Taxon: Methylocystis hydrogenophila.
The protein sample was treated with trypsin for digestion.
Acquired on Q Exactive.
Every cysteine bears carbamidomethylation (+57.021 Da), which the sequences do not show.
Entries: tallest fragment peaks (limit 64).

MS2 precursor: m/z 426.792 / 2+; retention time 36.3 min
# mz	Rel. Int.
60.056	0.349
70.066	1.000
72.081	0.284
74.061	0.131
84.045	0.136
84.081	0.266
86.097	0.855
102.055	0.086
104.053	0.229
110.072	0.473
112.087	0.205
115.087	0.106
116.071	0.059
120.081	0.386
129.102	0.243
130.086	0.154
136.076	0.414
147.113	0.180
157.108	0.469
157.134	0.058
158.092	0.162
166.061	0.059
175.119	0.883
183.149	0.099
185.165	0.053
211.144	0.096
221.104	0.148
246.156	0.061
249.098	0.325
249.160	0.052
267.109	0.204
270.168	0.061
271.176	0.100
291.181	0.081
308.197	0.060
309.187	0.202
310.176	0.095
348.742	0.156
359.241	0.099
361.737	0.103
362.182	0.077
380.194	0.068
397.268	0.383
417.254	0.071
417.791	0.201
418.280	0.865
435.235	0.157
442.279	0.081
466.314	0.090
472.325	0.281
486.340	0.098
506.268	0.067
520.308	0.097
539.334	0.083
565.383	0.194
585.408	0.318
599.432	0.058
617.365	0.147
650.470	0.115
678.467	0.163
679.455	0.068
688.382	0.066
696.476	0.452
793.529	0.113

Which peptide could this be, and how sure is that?
RPIVVLR (99%)

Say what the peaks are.
175.119 is y1, 486.340 is y4, 696.476 is y6, 348.742 is y6^2+, 466.314 is b4, 565.383 is b5, 678.467 is b6, 157.108 is y1-H2O, 158.092 is y1-NH3, 271.176 is y2-NH3, 679.455 is y6-NH3, 650.470 is a6, 417.791 is p-H2O^2+, 418.280 is p-NH3^2+, 183.149 is internal-PI-CO, 211.144 is internal-PI, 70.066 is imm. P, 72.081 is imm. V, 86.097 is imm. L/I, 112.087 is imm. R-NH3

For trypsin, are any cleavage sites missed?
Zero missed sites.

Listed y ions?
y1, y4 and y6.